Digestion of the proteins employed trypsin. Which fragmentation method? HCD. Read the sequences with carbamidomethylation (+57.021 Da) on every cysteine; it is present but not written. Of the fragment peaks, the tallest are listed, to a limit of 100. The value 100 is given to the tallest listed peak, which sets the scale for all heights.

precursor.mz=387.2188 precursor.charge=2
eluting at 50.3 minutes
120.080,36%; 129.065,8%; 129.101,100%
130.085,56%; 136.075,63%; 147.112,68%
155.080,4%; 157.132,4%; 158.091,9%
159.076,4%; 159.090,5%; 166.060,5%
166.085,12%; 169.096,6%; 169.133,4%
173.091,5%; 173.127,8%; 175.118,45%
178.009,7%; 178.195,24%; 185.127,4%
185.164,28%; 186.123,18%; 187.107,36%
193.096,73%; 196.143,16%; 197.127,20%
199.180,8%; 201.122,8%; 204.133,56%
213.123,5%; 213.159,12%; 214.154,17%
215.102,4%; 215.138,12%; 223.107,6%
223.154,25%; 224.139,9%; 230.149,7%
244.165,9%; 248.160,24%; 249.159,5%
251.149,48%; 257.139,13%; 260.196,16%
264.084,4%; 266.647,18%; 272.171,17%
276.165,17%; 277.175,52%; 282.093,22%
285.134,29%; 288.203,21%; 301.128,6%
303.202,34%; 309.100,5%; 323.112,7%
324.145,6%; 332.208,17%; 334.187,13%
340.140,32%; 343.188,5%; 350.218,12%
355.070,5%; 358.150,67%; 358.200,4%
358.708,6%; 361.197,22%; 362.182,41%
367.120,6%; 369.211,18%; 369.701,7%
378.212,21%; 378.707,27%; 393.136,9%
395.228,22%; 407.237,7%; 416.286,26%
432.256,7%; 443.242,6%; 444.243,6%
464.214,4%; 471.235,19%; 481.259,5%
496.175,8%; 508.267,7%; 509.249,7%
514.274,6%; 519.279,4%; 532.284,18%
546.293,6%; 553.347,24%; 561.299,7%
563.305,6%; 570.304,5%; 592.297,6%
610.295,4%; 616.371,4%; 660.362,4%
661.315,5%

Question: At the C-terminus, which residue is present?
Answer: K = lysine.

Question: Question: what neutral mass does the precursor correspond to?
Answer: Result 772.423 Da; calc: (m/z − 1.00728) × 2.

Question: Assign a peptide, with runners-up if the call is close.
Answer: GYHLVGK (0.99)

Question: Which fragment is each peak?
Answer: y1-H2O+ (129.101) | a2+ (193.096) | y1+ (147.112) | b3+ (358.150) | imm Y (136.075) | y2+ (204.133) | y1-NH3+ (130.085) | y5++ (277.175) | y2-NH3+ (187.107) | y3+ (303.202) | b3-H2O+ (340.140) | precursor-NH3++ (378.707) | y4+ (416.286) | y5+ (553.347) | precursor-H2O++ (378.212) | b4+ (471.235) | y2-H2O+ (186.123) | int. HLV (350.218) | int. HLVG (407.237) | a4+ (443.242) | y6++ (358.708) | b5+ (570.304)

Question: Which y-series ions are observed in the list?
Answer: y1, y2, y3, y4, y5 and y6.

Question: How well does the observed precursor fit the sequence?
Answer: Calc. m/z 387.2189, error -0.2 ppm.

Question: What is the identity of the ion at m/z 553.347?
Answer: The ion observed at m/z 553.347 is y5+. It represents the last 5 residues (HLVGK), charge 1+.